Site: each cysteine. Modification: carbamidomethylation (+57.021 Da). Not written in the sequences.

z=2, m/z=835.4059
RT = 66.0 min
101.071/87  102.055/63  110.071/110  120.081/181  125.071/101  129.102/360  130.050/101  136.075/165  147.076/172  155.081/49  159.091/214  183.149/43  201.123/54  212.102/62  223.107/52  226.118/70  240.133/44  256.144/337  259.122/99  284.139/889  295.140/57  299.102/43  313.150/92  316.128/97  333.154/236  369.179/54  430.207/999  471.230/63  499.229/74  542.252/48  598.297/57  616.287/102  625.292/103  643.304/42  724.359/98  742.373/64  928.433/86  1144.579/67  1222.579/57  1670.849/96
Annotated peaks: 101.071 is imm Q; 102.055 is imm E; 130.050 is y1-NH3; 147.076 is y1; 159.091 is imm W; 295.140 is int(TPN-H2O); 313.150 is int(TPN); 316.128 is y2-NH3; 333.154 is y2; 430.207 is y3; 499.229 is int(PNTW); 616.287 is y4; 724.359 is b8-H2O; 742.373 is b8; 928.433 is y7; 1222.579 is b12-H2O
Candidate: VVGGQEATPNTWPWQ
Estimated confidence: 90%
Lower-ranked matches: none in contention
Chemical formula: C76H108N20O23; Precursor error: +4.6 ppm; Explained intensity: 45%; Cleavages seen: 5 of 14; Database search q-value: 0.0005; Taxon: Mus musculus; Precursor neutral mass: 1668.797 Da; Residues the ladder does not order: V1-T8, P9-T11

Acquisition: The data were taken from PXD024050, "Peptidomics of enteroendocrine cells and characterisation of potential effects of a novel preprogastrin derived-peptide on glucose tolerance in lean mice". The sample material stems from Mus musculus. These peptides were analyzed without prior protease digestion. Mass spectrometer used: Q Exactive.